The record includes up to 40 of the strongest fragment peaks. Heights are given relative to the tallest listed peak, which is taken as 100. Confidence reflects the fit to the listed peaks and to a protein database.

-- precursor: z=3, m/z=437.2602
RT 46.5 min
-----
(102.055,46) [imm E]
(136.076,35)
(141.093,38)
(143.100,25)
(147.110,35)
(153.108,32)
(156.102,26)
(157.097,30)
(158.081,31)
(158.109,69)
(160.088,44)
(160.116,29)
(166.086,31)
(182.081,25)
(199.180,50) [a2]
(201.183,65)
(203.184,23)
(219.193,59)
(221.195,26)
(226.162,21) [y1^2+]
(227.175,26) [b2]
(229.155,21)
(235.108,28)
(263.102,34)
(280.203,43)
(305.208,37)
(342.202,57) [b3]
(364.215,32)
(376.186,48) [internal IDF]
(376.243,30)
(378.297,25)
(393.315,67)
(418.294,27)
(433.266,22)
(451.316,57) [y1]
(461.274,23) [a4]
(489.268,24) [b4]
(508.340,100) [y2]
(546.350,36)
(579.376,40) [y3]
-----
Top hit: LIDFLEAGK[iTRAQ8plex] (99%)
Modified residues: an iTRAQ 8-plex tag on K9
Chemical formula: C54[13C]7H100N13[15N]O17
Monoisotopic mass: 1308.7596 Da
Mass error: -0.6 ppm
Matched intensity: 33%
Bond coverage: 6 of 8
Measured neutral mass: 1308.759 Da
Order not fixed by the main ion series: L5-E6

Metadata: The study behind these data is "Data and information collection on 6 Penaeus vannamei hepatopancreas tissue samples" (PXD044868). Sample source (organism): Penaeus vannamei. Proteins were cut into peptides with trypsin. Mass spectrometer used: Q Exactive HF.